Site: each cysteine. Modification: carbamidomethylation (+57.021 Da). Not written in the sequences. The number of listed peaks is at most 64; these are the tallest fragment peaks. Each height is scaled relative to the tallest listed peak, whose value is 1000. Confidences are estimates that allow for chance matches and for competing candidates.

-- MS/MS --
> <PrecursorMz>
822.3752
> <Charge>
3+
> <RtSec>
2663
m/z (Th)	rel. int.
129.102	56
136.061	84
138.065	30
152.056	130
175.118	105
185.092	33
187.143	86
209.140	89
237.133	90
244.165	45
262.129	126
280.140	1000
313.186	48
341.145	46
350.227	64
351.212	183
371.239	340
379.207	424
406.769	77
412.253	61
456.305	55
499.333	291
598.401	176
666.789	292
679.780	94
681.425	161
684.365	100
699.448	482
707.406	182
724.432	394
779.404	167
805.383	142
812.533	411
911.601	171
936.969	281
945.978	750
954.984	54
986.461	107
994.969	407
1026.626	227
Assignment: AAHVPENS[Phospho]DT[Phospho]EQDVLTVKPVR
Est. probability: 0.99
Other candidates: none in contention
Chemical formula: C98H163N29O41P2
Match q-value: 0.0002
Protein: Zinc finger protein 106 (ZNF106, Q9H2Y7)
Residues: 1363-1383
Taxon: Homo sapiens
Precursor neutral mass: 2464.104 Da
Assignments: 175.118 y1; 371.239 y3; 499.333 y4; 598.401 y5; 699.448 y6; 350.227 y6^2; 812.533 y7; 406.769 y7^2; 911.601 y8; 456.305 y8^2; 1026.626 y9; 280.140 b3; 379.207 b4; 994.969 y17-H3PO4^2; 262.129 b3-H2O; 351.212 a4; 209.140 HV-CO internal; 237.133 HV internal; 341.145 PEN internal

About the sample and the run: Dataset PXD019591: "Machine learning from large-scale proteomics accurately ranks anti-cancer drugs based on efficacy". The sample analysed here came from Homo sapiens. Conditions of this sample: material: cancer cell line. Proteins were cut into peptides with trypsin. Acquisition instrument: Q Exactive Plus.